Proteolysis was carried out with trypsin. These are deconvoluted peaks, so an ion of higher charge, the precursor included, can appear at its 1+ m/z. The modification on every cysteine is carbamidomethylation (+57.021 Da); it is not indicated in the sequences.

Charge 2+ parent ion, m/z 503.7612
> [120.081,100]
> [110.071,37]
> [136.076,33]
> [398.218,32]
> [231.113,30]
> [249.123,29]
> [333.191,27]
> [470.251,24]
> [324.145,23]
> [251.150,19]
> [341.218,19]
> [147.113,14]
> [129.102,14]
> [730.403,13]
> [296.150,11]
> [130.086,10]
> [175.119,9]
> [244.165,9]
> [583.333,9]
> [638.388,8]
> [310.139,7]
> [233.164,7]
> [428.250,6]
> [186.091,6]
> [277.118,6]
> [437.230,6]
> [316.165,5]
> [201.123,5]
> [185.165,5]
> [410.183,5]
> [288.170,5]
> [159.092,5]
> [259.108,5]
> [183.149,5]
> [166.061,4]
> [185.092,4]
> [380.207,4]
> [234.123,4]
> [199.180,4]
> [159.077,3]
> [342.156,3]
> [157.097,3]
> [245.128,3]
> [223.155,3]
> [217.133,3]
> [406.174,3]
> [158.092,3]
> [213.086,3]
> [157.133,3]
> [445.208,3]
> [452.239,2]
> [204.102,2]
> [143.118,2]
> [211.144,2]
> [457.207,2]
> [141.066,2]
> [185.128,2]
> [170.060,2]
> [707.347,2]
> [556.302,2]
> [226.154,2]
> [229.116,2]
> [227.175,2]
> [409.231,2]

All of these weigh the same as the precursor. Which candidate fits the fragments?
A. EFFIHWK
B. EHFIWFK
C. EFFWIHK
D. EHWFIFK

Best fit: A
Matched b and y ion counts: 6 for A, 1 for B, 4 for C and 1 for D.

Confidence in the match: 0.99
Assigned peaks: 110.07 [imm. H] | 120.08 [imm. F] | 129.10 [y1-H2O] | 130.09 [y1-NH3] | 147.11 [y1] | 159.09 [imm. W] | 223.16 [int IH-CO] | 249.12 [a2] | 251.15 [int IH] | 259.11 [b2-H2O] | 277.12 [b2] | 296.15 [int HW-CO] | 316.17 [y2-NH3] | 324.15 [int HW] | 333.19 [y2] | 398.22 [int FIH] | 406.17 [b3-H2O] | 437.23 [int IHW] | 452.24 [y3-H2O] | 470.25 [y3] | 583.33 [y4] | 730.40 [y5]